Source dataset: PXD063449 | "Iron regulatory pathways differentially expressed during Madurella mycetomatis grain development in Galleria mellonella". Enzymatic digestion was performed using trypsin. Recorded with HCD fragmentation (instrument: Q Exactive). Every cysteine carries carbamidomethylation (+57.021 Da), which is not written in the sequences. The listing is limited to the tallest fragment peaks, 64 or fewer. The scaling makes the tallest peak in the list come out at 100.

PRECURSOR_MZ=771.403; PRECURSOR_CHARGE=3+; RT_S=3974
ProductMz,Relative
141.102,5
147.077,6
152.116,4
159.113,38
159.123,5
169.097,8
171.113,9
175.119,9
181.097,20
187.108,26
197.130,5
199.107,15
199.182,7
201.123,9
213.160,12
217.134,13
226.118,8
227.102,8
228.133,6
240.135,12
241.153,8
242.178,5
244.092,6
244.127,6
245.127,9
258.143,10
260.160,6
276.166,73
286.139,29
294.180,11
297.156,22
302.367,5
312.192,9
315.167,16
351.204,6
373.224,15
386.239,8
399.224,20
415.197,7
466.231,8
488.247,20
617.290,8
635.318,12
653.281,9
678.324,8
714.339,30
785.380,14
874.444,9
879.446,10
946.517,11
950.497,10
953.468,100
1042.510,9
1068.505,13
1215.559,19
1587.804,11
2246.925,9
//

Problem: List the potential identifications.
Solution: SVAGVPTLPFKFDPAAPEPDTR [0.99]

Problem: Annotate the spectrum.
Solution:
159.113 a2
169.097 b2-H2O
171.113 int. VA
175.119 y1
181.097 int. PT-H2O
187.108 b2
197.130 int. VP
199.107 int. PT
217.134 int. PF-CO
227.102 int. PE
228.133 int. VAG
240.135 b3-H2O
245.127 int. PF
258.143 b3
276.166 y2
294.180 int. PTL-H2O
297.156 b4-H2O
312.192 int. PTL
315.167 b4
373.224 int. PFK
466.231 int. PAAPE
488.247 y4
617.290 y5
635.318 int. PFKFD
714.339 y6
785.380 y7
953.468 y9
1068.505 y10
1215.559 y11

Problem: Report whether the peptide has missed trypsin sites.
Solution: Uncut after K11; total 1.